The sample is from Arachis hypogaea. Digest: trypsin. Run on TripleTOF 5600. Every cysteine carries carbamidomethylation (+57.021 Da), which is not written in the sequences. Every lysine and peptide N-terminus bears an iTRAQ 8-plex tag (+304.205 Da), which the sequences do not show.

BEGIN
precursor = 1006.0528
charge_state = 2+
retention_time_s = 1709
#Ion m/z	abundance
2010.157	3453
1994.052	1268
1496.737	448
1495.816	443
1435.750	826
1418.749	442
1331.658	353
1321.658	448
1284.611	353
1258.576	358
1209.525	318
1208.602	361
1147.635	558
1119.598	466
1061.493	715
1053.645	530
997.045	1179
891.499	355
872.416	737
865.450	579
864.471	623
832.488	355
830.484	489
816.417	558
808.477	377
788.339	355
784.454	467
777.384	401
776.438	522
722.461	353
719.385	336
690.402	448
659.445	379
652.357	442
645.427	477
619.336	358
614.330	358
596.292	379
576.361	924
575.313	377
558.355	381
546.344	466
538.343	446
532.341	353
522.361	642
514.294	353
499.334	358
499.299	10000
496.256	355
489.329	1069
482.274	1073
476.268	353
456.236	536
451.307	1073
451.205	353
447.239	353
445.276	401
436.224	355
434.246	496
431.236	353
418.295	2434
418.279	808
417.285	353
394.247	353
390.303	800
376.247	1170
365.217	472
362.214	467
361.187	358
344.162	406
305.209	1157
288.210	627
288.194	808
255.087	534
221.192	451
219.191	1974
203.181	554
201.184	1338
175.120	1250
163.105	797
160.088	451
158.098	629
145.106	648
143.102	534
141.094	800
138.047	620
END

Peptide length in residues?
16 residues long.

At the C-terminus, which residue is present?
Arginine, written R.

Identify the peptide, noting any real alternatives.
IASNSGSILSYDPNLR, secure, 99%

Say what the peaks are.
175.120 -> y1; 305.209 -> cleaved tag; 390.303 -> a1; 418.295 -> b1; 482.274 -> y4-17; 489.329 -> b2; 499.299 -> y4; 558.355 -> b3-18; 576.361 -> b3; 614.330 -> y5; 690.402 -> b4; 777.384 -> y6; 997.045 -> p-18^2; 1147.635 -> b9; 1321.658 -> y12

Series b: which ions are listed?
b1, b2, b3, b4 and b9.

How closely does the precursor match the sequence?
theoretical_mz=1006.0417; error=+11.0 ppm.

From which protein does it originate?
fructokinase (Ahy_B05g074113, A0A444YXX5), residues 180 to 195; it is shared, with other genes numbering 1.

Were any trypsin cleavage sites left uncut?
No missed cleavages.